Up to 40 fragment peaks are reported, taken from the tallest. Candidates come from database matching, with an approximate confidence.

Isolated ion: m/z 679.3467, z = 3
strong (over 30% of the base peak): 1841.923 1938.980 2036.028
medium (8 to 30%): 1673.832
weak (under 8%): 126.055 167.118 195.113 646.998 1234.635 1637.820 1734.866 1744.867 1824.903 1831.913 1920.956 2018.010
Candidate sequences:
  PPPAPVQDRSPSPRHPDVS (0.90)
Mods: none | Monoisotopic mass: 2035.0235 Da | Matched intensity: 95% | Cleavages seen: 6 of 18 | Source protein: Microtubule-associated protein 1B (MAP1B, P46821) | Protein positions: 2200-2218 | Measured neutral mass: 2035.018 Da
Ions assigned:
1234.635: y11
1673.832: y15
1744.867: y16
1841.923: y17
1938.980: y18
646.998: y18+++
195.113: b2
1831.913: b17
1824.903: y17-NH3
1920.956: y18-H2O
167.118: a2
2036.028: prec

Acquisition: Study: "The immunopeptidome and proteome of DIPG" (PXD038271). Taxonomy: Homo sapiens. Undigested sample; no protease applied.